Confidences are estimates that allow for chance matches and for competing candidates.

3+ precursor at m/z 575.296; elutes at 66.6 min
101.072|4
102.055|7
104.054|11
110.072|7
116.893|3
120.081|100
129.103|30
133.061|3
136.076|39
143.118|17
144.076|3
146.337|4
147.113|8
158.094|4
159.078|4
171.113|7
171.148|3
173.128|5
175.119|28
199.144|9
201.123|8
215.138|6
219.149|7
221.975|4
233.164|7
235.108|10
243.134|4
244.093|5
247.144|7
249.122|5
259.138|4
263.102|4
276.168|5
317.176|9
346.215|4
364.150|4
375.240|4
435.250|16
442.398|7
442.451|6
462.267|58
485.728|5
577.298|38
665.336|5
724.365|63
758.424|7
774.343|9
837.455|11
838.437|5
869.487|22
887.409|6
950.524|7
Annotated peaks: y1+ = 175.119 | y2+ = 276.168 | y3+ = 375.240 | y4+ = 462.267 | y5+ = 577.298 | y6+ = 724.365 | y7+ = 837.455 | y8+ = 950.524 | b2+ = 244.093 | b7+ = 774.343 | y1-NH3+ = 158.094 | y2-NH3+ = 259.138 | internal VT-CO = 173.128 | internal VT = 201.123 | internal FD-CO = 235.108 | internal FD = 263.102 | Q immonium = 101.072 | M immonium = 104.054 | F immonium = 120.081
Hits:
#1 DQGKDVMLLFDSVTR: firm, 99%
Modifications: none; Explained intensity: 57%; Bond coverage: 9 of 14; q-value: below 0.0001

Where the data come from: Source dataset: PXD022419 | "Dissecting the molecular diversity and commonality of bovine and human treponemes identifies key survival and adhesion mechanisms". Recorded for this sample: material: cell pellet. Protein digestion was performed with trypsin. Run on Q Exactive.